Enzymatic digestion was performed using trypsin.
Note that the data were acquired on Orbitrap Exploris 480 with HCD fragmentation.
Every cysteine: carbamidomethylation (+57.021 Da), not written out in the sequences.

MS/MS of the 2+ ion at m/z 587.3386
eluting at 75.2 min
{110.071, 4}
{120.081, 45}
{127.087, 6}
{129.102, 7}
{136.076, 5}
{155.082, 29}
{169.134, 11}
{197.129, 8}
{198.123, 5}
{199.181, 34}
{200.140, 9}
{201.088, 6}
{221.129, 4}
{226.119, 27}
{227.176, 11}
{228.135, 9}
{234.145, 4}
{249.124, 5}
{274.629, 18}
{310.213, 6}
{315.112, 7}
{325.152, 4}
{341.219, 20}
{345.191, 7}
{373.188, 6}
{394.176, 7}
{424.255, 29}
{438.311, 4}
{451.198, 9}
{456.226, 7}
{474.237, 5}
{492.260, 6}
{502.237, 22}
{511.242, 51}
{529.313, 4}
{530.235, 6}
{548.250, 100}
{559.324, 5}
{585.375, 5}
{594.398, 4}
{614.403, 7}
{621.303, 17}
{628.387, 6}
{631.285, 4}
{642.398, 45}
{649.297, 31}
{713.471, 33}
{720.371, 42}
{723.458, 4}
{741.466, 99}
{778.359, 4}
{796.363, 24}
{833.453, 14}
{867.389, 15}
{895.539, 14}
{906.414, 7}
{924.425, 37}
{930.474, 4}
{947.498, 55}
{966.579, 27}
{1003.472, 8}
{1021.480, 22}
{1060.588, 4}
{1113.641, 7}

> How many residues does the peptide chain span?
The peptide is 10 residues long.

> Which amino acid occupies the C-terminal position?
Arginine (R).

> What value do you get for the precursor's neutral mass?
In daltons, 1172.663, from (m/z − 1.00728) × 2.

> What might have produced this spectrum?
IINIVEVMSR
Posterior probability: 0.99
Alternatives: nothing close

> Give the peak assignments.
y4 492.260, y5 621.303, y6 720.371, y7 833.453, y8 947.498, y9 1060.588, b2 227.176, b3 341.219, y8-NH3 930.474, a2 199.181